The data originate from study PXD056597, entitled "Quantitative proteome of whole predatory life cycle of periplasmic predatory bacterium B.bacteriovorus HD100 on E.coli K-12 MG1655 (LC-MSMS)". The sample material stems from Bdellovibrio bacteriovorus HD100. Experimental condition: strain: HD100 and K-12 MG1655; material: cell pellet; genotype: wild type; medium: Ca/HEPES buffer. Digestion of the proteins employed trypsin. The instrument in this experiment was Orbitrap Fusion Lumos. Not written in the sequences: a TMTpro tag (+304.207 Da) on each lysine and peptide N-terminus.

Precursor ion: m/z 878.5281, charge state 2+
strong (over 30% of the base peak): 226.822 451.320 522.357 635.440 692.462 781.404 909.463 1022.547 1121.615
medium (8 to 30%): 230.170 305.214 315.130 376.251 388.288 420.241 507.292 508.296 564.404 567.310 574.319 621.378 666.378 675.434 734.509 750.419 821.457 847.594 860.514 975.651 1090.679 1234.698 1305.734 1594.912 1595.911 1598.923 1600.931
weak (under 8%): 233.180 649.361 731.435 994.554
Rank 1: DFVDQLVLAK (0.99)
Modifications: only the fixed ones
Error: -0.6 ppm
Backbone bonds with an ion: 9 of 9
Source protein: Aconitate hydratase A (leuC, Q6MJJ3)
Position in protein: 552-561
Residues the ladder does not order: none
Annotation: 451.320 is y1, 1022.547 is b6, 781.404 is b4, 1121.615 is b7, 635.440 is y3, 522.357 is y2, 909.463 is b5, 420.241 is b1, 1234.698 is b8, 734.509 is y4, 567.310 is b2, 666.378 is b3, 305.214 is whole tag, 975.651 is y6, 1305.734 is b9, 1090.679 is y7, 847.594 is y5, 994.554 is a6